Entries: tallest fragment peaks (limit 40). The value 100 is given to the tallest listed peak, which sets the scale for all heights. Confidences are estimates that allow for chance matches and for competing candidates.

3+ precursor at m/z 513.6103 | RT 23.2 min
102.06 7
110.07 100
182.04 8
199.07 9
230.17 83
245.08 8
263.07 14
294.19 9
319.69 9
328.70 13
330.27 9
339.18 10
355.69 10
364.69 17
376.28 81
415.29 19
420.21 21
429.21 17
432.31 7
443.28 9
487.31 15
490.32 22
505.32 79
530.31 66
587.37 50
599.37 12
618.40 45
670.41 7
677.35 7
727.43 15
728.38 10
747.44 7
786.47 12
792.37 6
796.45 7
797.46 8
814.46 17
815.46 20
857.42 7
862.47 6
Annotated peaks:
- y1, 376.28
- y2, 505.32
- y3, 618.40
- y4, 747.44
- y5, 862.47
- b2, 415.29
- b3, 530.31
- b4, 677.35
- b4++, 339.18
- b5, 792.37
- y2-H2O, 487.31
- b5-CH4SO, 728.38
- b6-CH4SO, 857.42
- a1, 330.27
- immonium E, 102.06
- tag ion, 230.17
Top hit: K(tmt)GDM(ox)DELEK(tmt) - 90%; alternatively (tmt)-KGDM(ox)DELEK(tmt) - 10%
Modified residues: a TMT 6/10/11-plex tag on K1, oxidation on M4 and a TMT 6/10/11-plex tag on K9 | Molecular formula: C59[13C]8H113N13[15N]2O23S | Precursor mass error: +1.8 ppm | Explained intensity: 52% | Order taken from the database: K1-G2

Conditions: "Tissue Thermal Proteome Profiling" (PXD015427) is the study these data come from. The material is from Rattus norvegicus. Thermal proteome profiling is applied to tissues from animals dosed with the histone deacetylase inhibitor panobinostat, and to whole blood, to map proteome-wide thermal stability and organ-specific target and off-target engagement. Samples heated across a temperature range are multiplexed with TMT10 labels, so each run holds several temperature points. Protease for the digest: trypsin. Instrument: Q Exactive (fragmentation by HCD).